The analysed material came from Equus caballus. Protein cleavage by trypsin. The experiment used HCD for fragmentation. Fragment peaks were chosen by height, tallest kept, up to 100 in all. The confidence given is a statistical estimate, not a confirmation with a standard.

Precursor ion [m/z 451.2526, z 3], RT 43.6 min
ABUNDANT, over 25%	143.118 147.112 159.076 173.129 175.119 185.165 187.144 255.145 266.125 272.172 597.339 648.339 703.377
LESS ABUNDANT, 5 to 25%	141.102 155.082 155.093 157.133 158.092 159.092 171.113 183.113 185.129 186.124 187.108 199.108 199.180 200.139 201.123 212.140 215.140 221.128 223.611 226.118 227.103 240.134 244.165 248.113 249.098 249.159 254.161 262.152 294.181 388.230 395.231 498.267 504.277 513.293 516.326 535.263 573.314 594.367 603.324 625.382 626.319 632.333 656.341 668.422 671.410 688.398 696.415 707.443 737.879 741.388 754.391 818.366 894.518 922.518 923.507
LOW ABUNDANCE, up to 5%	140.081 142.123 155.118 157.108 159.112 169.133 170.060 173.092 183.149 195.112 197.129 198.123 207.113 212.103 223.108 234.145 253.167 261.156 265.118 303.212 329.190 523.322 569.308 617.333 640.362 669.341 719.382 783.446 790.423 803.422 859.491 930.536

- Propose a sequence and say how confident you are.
  SAGLRLQGAPEPR 99%

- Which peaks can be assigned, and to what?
  157.108 y1-18
158.092 y1-17
159.076 b2
175.119 y1
226.118 int. GAP
254.161 y2-18
255.145 y2-17
272.172 y2
498.267 y4
569.308 y5
597.339 y11(2+)
626.319 y6
754.391 y7
783.446 b8

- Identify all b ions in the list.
  b2 and b8.